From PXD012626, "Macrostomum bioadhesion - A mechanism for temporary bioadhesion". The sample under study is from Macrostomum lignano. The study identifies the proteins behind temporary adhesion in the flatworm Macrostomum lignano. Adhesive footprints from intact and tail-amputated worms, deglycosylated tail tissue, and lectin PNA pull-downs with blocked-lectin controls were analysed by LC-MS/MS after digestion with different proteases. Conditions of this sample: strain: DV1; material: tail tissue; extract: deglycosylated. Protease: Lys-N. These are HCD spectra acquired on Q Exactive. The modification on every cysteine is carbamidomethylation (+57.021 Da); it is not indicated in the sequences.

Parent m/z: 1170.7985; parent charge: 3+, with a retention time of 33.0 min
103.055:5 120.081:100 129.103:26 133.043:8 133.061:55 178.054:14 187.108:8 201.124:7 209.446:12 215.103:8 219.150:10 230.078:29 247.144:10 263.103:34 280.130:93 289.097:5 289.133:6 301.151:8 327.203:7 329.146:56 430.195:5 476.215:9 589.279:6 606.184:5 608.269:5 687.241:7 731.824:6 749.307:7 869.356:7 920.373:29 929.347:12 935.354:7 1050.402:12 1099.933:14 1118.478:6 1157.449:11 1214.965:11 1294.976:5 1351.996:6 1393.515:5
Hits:
#1 KCGATACGNPTKTDCDSCDVDDCNTVNDVFN (confidence 99%)
Modifications: only the fixed ones
Formula: C135H212N42O58S5
Monoisotopic mass: 3509.3534 Da
Share of listed intensity explained: 87%
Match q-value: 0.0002
Order not shown by the fragments: K1-C2, G3-A6, G8-N9, P10-T11, K12-D14, C15-D16, S17-D19, T25-V26, N27-V29
Fragment ions: y1 +N at 133.06, y2 +F at 280.13, y5 +NDV at 608.27, b2 +KC at 289.13, b6 at 589.28, b7 +C at 749.31, b9 +GN at 920.37, b11 +PT at 1118.48, b14²⁺ +KTD at 731.82, b16²⁺ +CD at 869.36, b19²⁺ +SCD at 1050.40, b20²⁺ +V at 1099.93, b21²⁺ +D at 1157.45, b22²⁺ +D at 1214.97, b23²⁺ +C at 1294.98, b24²⁺ +N at 1352.00, y2-NH3 at 263.10, y4-H2O at 476.22, b25-H2O²⁺ at 1393.52, DV-CO internal at 187.11, TV internal at 201.12, DV internal at 215.10, VF-CO internal at 219.15, ND internal at 230.08, VF internal at 247.14, CGA internal at 289.10, GATA internal at 301.15, PTK internal at 327.20, VND internal at 329.15, TVND internal at 430.20, imm(F) at 120.08, imm(C(cam)) at 133.04